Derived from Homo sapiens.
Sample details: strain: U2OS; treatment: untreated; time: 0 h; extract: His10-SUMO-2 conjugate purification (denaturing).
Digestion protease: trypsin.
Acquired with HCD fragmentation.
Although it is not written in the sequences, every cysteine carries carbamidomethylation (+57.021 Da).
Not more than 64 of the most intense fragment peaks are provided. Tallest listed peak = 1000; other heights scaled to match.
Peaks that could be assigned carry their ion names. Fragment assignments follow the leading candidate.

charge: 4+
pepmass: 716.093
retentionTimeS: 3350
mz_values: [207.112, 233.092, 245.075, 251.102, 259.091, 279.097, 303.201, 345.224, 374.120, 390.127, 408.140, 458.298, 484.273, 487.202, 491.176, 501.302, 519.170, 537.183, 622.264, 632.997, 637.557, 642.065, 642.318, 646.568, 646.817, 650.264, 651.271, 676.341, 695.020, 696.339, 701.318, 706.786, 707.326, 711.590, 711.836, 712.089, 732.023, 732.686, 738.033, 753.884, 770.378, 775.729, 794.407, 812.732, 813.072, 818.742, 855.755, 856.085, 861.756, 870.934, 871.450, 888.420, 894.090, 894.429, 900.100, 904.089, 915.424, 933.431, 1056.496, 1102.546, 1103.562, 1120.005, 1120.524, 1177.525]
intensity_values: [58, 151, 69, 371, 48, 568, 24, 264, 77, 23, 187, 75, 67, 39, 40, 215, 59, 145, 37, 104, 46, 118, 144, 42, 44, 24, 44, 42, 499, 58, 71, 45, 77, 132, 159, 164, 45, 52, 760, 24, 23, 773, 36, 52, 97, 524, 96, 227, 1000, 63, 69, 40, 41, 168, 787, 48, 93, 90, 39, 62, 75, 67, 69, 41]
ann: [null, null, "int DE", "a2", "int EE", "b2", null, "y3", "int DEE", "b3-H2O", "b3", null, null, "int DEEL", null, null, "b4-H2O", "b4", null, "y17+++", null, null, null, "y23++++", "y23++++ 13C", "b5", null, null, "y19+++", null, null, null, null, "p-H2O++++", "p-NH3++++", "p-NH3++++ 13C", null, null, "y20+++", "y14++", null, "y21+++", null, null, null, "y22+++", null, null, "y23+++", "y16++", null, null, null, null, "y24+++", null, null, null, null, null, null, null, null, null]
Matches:
- YDEELEGERPHSFRLEQGGTADGLR, 0.90
PTMs: none; Formula: C121H185N37O44; Calculated monoisotopic mass: 2860.3376 Da; From protein: U4/U6.U5 tri-snRNP-associated protein 1 (SART1, O43290); Residues: 337-361; Species: Homo sapiens; Neutral mass: 2860.343 Da; Order taken from the database: G7-E8, P10-H11, S12-D22, G23-R25